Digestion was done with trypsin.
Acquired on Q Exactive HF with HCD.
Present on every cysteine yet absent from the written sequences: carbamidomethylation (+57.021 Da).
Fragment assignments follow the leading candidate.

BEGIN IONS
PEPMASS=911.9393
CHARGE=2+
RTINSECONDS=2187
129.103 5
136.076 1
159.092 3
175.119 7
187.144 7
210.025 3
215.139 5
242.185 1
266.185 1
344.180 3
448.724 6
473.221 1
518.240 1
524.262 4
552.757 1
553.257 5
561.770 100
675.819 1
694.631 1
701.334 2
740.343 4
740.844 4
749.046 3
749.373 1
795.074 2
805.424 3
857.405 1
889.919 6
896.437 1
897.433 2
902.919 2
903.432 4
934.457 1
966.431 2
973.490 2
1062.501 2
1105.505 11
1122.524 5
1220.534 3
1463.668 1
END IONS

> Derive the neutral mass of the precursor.
A neutral mass of 1821.864 Da follows from (m/z − 1.00728) × 2.

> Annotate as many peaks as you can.
561.770 -> y8++; 1105.505 -> y8-NH3; 175.119 -> y1; 187.144 -> a2; 215.139 -> b2; 553.257 -> y8-NH3++; 1122.524 -> y8; 903.432 -> p-NH3++; 524.262 -> y3; 740.844 -> y11++ isotope; 740.343 -> y11++; 1220.534 -> y9-NH3; 159.092 -> immonium W; 344.180 -> b3; 902.919 -> p-H2O++; 701.334 -> b6; 675.819 -> y10++; 896.437 -> y6; 136.076 -> immonium Y; 552.757 -> y8-H2O++; 473.221 -> b4

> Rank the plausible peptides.
TLEELDPESREYWR
Est. probability: 0.99

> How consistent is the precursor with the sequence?
Error in ppm: +5.9 (calculated m/z 911.9339).

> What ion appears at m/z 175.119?
m/z 175.119 is y1: the last residue (R), charge 1+.

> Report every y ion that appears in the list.
y1, y3, y6, y8, y10 and y11.

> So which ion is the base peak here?
The ion at m/z 561.770 is y8++, corresponding to the last 8 residues (PESREYWR), charge 2+.